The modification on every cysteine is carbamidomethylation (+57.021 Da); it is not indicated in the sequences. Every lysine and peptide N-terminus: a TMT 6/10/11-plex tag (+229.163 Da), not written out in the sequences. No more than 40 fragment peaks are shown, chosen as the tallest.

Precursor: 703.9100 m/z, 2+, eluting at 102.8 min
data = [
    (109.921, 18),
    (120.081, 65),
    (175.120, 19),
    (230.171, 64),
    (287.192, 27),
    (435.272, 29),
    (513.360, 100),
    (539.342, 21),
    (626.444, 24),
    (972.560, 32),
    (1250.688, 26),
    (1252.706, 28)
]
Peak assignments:
175.120 → y1
435.272 → y3
287.192 → b1
513.360 → b3
972.560 → b8
120.081 → imm. F
230.171 → tag ion
Best candidate: GLLSSGLDFLR
Match confidence: very likely
Modifications: only the fixed ones | Calculated monoisotopic mass: 1405.8132 Da | Cleavages seen: 4 of 10 | From protein: Metadherin a (mtdha, A0A2R8QJH1) | Protein positions: 22-32 | Organism: Danio rerio | Residues the ladder does not order: S4-D8, F9-L10

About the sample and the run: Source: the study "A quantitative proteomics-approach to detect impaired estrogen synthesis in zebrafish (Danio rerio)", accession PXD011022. The sample was sourced from Danio rerio. Zebrafish were exposed for 21 days to the aromatase inhibitor fadrozole at 0, 0.1, 1 and 10 µg/L in a fish short-term reproduction assay to link aromatase inhibition with reproductive effects. Liver and gonad proteomes of each sex were quantified by TMT-6plex, with the dose groups and replicates pooled into one multiplexed run per tissue. Conditions of this sample: material: liver; time: 21 days exposure. Protease for the digest: trypsin. Measurements were performed with Q Exactive as the instrument.